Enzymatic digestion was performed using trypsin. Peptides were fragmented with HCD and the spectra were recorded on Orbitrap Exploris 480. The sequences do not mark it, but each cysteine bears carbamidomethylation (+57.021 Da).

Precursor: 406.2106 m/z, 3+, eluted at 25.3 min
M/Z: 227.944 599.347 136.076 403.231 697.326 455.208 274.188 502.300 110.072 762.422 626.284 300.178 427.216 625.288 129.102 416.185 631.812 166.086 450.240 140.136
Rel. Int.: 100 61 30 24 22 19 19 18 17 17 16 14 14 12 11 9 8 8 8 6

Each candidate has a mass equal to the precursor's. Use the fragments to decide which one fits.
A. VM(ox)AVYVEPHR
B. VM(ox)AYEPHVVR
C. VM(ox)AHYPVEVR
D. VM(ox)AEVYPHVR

Option C. Matching the b and y ions to the spectrum gives 1 for A, 2 for B, 8 for C and 2 for D.

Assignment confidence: near certain, 99%
Fragment matches: [(599.347, "y5"), (136.076, "Imm-Y"), (403.231, "y3"), (455.208, "b4"), (274.188, "y2"), (502.300, "y4"), (110.072, "Imm-H"), (762.422, "y6"), (300.178, "y5(2+)"), (450.240, "y7(2+)")]